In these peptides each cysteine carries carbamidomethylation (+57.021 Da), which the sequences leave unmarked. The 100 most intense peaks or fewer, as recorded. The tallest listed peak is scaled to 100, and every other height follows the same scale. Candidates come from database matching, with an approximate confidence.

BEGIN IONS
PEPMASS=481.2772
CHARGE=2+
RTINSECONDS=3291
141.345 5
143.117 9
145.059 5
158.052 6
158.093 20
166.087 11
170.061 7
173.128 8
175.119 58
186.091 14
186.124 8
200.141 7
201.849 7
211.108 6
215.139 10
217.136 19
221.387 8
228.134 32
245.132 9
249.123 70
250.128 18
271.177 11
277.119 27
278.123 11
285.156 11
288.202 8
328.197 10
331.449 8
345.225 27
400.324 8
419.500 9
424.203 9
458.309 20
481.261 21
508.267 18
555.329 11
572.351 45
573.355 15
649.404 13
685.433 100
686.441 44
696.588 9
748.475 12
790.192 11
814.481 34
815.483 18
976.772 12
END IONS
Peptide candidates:
1. FELNIGIR (confidence 99%)
Modified residues: none | Molecular formula: C44H72N12O12 | Monoisotopic mass: 960.5393 Da | Error: +0.6 ppm | Matched intensity: 70% | Backbone bonds with an ion: 7 of 7 | Termini: one end was not made by the enzyme | Order taken from the database: none
Interpreted peaks: 175.119 y1, 288.202 y2, 345.225 y3, 458.309 y4, 572.351 y5, 685.433 y6, 814.481 y7, 277.119 b2, 158.093 y1-NH3, 271.177 y2-NH3, 328.197 y3-NH3, 555.329 y5-NH3, 249.123 a2, 200.141 int LN-CO, 228.134 int LN, 285.156 int NIG, 250.128 a2 M+1, 278.123 b2 M+1, 573.355 y5 M+1, 686.441 y6 M+1, 815.483 y7 M+1

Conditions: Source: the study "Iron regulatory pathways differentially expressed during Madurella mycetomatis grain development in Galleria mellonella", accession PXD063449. Taxonomy: Madurella mycetomatis. Sample details: strain: MM55; material: mycelia; treatment: iron limitation; time: 7 days; medium: iron-deplete yeast nitrogen base with glucose and glutamine, pH 6.5; extract: SDS lysate, FASP tryptic digest. Digestion protease: trypsin. The fragmentation method was HCD, and the measurements were made on Q Exactive.